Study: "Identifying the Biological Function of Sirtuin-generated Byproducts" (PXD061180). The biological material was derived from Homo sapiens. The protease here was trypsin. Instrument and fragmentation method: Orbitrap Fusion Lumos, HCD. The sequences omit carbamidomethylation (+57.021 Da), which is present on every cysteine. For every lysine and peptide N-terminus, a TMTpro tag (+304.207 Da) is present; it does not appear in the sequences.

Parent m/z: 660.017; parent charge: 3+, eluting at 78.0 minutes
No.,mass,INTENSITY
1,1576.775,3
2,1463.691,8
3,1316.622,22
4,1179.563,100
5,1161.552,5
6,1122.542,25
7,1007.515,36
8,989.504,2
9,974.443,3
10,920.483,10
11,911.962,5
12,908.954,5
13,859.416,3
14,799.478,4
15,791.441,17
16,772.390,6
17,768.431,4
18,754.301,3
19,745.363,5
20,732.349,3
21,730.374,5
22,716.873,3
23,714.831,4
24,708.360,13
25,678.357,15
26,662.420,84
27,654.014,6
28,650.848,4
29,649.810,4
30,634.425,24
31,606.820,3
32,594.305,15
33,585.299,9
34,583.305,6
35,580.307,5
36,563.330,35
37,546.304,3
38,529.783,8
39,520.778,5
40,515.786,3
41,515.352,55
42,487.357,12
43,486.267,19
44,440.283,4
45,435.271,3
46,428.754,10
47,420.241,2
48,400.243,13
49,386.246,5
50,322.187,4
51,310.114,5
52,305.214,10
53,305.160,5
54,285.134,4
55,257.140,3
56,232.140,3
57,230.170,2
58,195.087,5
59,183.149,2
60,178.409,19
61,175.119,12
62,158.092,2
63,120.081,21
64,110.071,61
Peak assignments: y1 at 175.119; y2 at 322.187; y3 at 435.271; y4 at 563.330; y5 at 678.357; y6 at 791.441; y7 at 920.483; y8 at 1007.515; y9 at 1122.542; y10 at 1179.563; y11 at 1316.622; y12 at 1463.691; y12²⁺ at 732.349; y13 at 1576.775; b2 at 515.352; b3 at 662.420; b4 at 799.478; b4²⁺ at 400.243; b5²⁺ at 428.754; b6²⁺ at 486.267; b7²⁺ at 529.783; b8²⁺ at 594.305; b9²⁺ at 650.848; b10²⁺ at 708.360; b11²⁺ at 772.390; y1-NH3 at 158.092; y2-NH3 at 305.160; y4-NH3 at 546.304; y8-H2O at 989.504; y10-H2O at 1161.552; y11-H2O²⁺ at 649.810; b7-H2O²⁺ at 520.778; b8-H2O²⁺ at 585.299; a2 at 487.357; a3 at 634.425; precursor-H2O³⁺ at 654.014; int HG at 195.087; int FH-CO at 257.140; int FH at 285.134; int HGD at 310.114; imm H at 110.071; imm F at 120.081; tag ion at 305.214
Call: PLFHGDSEIDQLFR
Certainty: 99%
Elemental formula: C84[13C]7H137N21[15N]2O26
Theoretical neutral mass: 1977.0281 Da
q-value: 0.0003
Protein: Cyclin-dependent kinase 1 (CDK1, P06493)
Taxon: Homo sapiens